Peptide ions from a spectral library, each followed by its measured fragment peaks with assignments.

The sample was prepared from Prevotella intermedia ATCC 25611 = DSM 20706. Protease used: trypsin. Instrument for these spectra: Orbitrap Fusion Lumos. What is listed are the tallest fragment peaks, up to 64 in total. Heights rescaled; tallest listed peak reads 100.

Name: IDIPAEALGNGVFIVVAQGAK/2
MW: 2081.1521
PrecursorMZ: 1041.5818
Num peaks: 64
107.530 9
114.028 8
114.235 9
116.143 8
120.080 37 F immonium
129.102 35 y1-H2O
136.075 40
141.103 19
147.113 34 y1
154.921 13
157.794 13
163.117 9
168.488 11
169.097 28
169.133 11
173.553 12
175.119 28
178.247 23
197.128 100
201.087 19
226.118 18
228.134 18
228.847 15
229.118 26 b2
240.134 19
243.832 12
244.092 13
255.405 15
275.171 27 y3
278.328 13
298.141 43 PAE internal
315.166 17
316.147 14
360.192 68
367.197 16
369.177 98 PAEA internal
396.224 18
403.230 15 y4
454.265 23
467.260 20
474.268 45 y5
482.263 21 PAEAL internal
555.278 16
573.336 18 y6
597.292 22
612.380 22
653.330 16
656.325 16
672.403 28 y7
733.404 21
932.557 43 y9
989.610 40
1088.649 29 y11
1089.665 33
1202.680 16 y12
1251.736 16
1259.710 59 y13
1301.701 17
1302.696 22
1372.792 20 y14
1391.733 20
1444.839 21
1478.694 28
1577.772 20
Probability correct: 99%

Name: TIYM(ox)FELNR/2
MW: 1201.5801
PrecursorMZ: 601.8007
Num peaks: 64
86.096 32 L/I immonium
101.071 7
102.055 4 E immonium
110.071 11
120.080 10 F immonium
129.102 17
130.086 4
136.075 41 Y immonium
143.118 5
147.113 9
158.092 3 y1-NH3
169.133 3
175.087 4
175.119 29 y1
178.241 8
187.144 100 a2
201.123 5
215.139 23 b2
219.113 4
221.092 9
228.134 6 LN internal
230.081 24
247.108 6
249.159 3
288.203 5
289.161 4 y2
310.176 4
311.106 11 YM(ox) internal
334.177 6
343.233 3
381.200 4 y6-CH4SO 2+
401.287 4
402.247 8 y3
413.200 4 y6 2+
432.257 4
462.733 11 y7-CH4SO 2+
494.732 7 y7 2+
531.289 14 y4
571.296 3
571.800 4
579.326 6
581.296 3
584.322 4
591.800 6
592.303 9
592.793 4 precursor-H2O 2+
593.785 4
643.416 3
650.362 17
678.357 61 y5
687.380 6
733.399 9
761.394 23 y6-CH4SO
797.399 9
804.435 21
823.445 3
825.393 20 y6
839.437 6
845.485 4
868.434 13
875.471 5
897.435 4
924.457 61 y7-CH4SO
988.455 36 y7
Probability correct: 90%